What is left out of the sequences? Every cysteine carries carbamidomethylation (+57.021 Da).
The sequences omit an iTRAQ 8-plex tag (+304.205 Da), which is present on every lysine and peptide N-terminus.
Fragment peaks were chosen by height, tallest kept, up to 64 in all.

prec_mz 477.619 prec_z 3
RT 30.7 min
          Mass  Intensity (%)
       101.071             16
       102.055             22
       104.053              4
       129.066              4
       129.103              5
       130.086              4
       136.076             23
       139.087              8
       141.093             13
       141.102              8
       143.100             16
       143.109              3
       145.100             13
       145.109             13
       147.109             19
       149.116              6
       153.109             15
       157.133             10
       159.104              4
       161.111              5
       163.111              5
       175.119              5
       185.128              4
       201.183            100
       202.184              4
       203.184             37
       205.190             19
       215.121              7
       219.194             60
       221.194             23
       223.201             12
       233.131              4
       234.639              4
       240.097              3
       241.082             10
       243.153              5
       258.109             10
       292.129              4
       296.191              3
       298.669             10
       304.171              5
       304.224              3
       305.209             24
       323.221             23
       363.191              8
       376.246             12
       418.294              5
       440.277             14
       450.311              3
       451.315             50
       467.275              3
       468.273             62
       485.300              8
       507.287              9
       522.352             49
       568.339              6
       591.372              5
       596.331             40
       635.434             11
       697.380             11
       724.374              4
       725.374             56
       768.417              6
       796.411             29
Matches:
  YQEALAK - confident
PTMs: only the fixed ones
Matched intensity: 43%
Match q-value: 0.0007
Protein: Superoxide dismutase [Mn], mitochondrial (SOD2, P04179)
Protein positions: 69-75
Species: Homo sapiens
Annotation: 451.315 y1, 522.352 y2, 635.434 y3, 468.273 b1, 596.331 b2, 725.374 b3, 796.411 b4, 440.277 a1, 568.339 a2, 697.380 a3, 768.417 a4, 101.071 Imm-Q, 102.055 Imm-E, 136.076 Imm-Y, 305.209 intact tag

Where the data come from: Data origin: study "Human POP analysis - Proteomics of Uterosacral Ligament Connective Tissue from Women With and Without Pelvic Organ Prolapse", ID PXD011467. The biological material was derived from Homo sapiens. Conditions of this sample: material: uterosacral ligament connective tissue. enzyme=trypsin. The measurements were made on Q Exactive.